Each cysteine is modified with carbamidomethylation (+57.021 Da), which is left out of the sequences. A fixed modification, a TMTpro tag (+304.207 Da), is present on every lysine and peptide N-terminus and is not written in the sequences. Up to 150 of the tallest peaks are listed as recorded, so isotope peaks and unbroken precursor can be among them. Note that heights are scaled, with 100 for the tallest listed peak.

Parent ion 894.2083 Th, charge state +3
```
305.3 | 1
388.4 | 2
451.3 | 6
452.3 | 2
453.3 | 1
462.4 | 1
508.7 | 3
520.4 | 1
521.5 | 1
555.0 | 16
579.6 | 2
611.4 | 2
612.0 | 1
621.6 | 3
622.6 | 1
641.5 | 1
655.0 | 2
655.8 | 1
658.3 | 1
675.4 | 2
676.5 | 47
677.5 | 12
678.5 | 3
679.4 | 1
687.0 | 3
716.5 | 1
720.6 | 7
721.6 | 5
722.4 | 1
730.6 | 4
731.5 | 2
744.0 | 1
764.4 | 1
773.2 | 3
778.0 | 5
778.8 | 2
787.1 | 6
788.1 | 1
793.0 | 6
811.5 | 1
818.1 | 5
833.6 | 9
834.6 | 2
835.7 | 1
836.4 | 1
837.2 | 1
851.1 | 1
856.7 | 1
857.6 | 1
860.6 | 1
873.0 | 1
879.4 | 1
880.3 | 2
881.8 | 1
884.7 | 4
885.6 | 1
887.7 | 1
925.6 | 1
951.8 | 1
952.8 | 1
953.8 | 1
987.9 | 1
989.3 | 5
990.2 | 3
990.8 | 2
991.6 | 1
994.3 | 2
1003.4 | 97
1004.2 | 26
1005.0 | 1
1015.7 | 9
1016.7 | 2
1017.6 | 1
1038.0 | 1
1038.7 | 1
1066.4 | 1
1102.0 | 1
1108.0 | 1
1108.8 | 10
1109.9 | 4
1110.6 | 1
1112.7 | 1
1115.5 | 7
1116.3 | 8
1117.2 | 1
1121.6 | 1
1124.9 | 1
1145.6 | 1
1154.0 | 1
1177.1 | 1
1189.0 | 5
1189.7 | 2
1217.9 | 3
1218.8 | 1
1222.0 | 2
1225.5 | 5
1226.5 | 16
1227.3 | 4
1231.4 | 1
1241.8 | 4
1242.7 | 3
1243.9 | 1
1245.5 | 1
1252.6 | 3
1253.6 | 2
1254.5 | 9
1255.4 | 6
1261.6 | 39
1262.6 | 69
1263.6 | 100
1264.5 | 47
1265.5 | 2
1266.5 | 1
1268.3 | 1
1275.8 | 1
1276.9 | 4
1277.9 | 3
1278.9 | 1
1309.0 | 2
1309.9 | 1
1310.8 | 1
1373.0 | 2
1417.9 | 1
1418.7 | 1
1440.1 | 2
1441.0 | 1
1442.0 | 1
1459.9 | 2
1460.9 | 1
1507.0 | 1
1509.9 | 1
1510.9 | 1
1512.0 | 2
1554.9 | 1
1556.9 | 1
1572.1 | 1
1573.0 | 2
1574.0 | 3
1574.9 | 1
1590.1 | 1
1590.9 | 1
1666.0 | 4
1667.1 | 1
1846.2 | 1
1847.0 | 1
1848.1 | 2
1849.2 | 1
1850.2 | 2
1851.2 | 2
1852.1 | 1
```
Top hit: FKMPEMSIKPQK (prob. 0.99)
PTMs: only the fixed ones | Error: +2.6 ppm | Share of listed intensity explained: 35% | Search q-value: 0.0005 | Protein: Neuroblast differentiation-associated protein AHNAK (AHNAK, Q09666) | Protein positions: 1439-1450 | Taxon: Homo sapiens | Neutral mass: 2679.603 Da | Residues the ladder does not order: F1-K2, P4-E5, P10-Q11
Ions assigned: y1 at 451.3, y3 at 676.5, y4 at 1108.8, y4 2+ at 555.0, y6 2+ at 655.0, y7 at 1440.1, y7 2+ at 720.6, y9 at 1666.0, y9 2+ at 833.6, b2 at 884.7, b3 at 1015.7, b5 at 1241.8, b5 2+ at 621.6, b6 at 1373.0, b6 2+ at 687.0, b7 2+ at 730.6, b8 at 1573.0, b8 2+ at 787.1, b9 2+ at 1003.4, b8-H2O 2+ at 778.0, y3 isotope at 677.5, b2 isotope at 885.6, b3 isotope at 1016.7, y4 isotope at 1109.9, b5 isotope at 1242.7, y7 isotope at 1441.0, b8 isotope at 1574.0, y9 isotope at 1667.1

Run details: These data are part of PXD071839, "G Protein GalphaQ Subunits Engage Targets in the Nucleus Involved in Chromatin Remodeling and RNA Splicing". The analysed material came from Homo sapiens. Sample details: strain: HEK293A; material: cells; extract: streptavidin pulldown of biotinylated proteins; multiplexed conditions: Galphaq(Q209L)-TurboID, Galphaq(wild type)-TurboID, TurboID-CaaX control. The digestion used trypsin. For these measurements the instrument was Orbitrap Fusion and fragmentation was done by CID. Low-resolution MS/MS; allow 0.5 m/z on fragment masses.